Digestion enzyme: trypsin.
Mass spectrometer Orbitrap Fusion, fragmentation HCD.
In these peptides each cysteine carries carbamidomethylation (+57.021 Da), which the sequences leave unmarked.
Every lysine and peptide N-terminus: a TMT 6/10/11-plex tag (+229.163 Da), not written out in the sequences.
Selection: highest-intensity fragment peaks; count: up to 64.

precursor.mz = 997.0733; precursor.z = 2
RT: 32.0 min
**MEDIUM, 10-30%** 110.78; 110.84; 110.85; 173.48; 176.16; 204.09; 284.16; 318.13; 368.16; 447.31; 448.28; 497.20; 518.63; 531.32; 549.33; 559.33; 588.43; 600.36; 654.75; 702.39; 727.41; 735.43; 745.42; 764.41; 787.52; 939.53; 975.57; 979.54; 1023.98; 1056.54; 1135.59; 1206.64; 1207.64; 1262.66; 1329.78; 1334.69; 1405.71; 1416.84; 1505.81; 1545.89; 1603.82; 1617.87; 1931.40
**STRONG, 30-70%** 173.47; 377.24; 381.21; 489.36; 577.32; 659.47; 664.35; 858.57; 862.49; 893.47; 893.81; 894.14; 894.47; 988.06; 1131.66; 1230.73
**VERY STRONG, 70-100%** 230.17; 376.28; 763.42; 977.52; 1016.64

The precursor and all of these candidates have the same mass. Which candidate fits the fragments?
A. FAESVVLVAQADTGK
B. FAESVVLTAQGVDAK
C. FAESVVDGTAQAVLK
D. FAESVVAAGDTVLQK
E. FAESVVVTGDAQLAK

Option C.

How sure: 0.99
Annotation: whole tag (230.17), y1 (376.28), b1 (377.24), b2 (448.28), y2 (489.36), a3 (549.33), b3 (577.32), y3 (588.43), y4 (659.47), b4 (664.35), a5 (735.43), b5-H2O (745.42), b5 (763.42), y5 (787.52), y6 (858.57), b6 (862.49), b7 (977.52), prec-H2O^2 (988.06), y8 (1016.64), y9 (1131.66), b9 (1135.59), b10 (1206.64), b10 isotope (1207.64), y10 (1230.73), y11 (1329.78), b11 (1334.69), b12 (1405.71), y12 (1416.84), y13 (1545.89), b14 (1617.87)